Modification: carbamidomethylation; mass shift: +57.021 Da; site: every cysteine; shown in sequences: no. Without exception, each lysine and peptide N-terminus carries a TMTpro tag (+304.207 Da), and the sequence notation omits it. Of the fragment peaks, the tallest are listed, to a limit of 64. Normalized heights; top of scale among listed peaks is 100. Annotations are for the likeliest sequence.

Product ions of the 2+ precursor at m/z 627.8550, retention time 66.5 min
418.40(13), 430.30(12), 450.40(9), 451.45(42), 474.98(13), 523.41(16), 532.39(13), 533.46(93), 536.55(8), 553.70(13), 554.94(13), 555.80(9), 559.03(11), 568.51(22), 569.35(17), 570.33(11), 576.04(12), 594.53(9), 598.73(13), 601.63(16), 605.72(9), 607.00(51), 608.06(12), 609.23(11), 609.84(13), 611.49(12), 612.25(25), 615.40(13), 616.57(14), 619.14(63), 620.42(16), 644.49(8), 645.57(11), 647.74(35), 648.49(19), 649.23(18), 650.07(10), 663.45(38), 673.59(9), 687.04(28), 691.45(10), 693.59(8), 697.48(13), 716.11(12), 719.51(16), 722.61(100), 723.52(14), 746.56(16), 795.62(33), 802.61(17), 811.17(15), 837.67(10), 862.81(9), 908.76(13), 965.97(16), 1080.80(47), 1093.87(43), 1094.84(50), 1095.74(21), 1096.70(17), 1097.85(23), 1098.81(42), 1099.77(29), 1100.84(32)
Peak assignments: 722.61 = y6+, 837.67 = y7+ +D, 418.40 = b1+ +L, 533.46 = b2+ +D, 795.62 = b4+ +YV, 908.76 = b5+ +L, 1080.80 = b7+ +GD, 619.14 = precursor-H2O++, 723.52 = y6+ 13C
Candidates, best first:
  LDYVLGDR, 0.99
Formula: C50[13C]7H92N12[15N]2O17
Monoisotopic mass: 1253.6940 Da
Residues whose order the peaks leave open: Y3-V4, G6-D7

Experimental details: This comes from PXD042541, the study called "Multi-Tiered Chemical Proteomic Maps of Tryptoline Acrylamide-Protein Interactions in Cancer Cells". Organism(s): Homo sapiens. Experimental condition: strain: Ramos; material: cells. Proteolysis was carried out with trypsin. Precursor fragmentation: CID. MS2 resolution: low (0.5 m/z tolerance).